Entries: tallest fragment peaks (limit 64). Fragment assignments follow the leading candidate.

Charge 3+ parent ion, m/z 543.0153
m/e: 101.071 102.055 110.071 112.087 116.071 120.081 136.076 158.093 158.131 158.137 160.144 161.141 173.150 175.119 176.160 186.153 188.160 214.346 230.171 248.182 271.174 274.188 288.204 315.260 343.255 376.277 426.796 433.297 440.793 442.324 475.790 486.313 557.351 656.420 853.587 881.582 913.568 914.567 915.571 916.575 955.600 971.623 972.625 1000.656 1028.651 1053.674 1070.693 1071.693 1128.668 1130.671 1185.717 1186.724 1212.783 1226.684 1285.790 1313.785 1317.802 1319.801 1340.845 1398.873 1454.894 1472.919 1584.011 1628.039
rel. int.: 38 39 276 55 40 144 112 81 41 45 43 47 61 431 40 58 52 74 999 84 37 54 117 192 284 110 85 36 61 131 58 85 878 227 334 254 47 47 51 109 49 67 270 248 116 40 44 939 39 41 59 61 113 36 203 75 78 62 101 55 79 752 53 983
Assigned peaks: y1 175.119; y2 288.204; y6 971.623; y6^2 486.313; y7 1070.693; y8 1185.717; b1 343.255; b2 442.324; b3 557.351; b4 656.420; y1-NH3 158.093; y2-NH3 271.174; y7-NH3 1053.674; a1 315.260; immonium Q 101.071; immonium R-NH3 112.087; intact tag 230.171; y8 M+1 1186.724
Interpretation: (+229.16)-IVDVPTK(+229.16)QLR (0.99)
Molecular formula: C68[13C]8H133N17[15N]2O19; Theoretical neutral mass: 1626.0234 Da; Mass error: +0.4 ppm; Share of listed intensity explained: 36%; Species: Homo sapiens; Order not fixed by the main ion series: P5-Q8

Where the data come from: Taxon: Homo sapiens. Enzyme: trypsin. Measurements were performed with Q Exactive HF-X as the instrument. Fragment m/z values are singly charged equivalents where a charge could be assigned, and as recorded otherwise.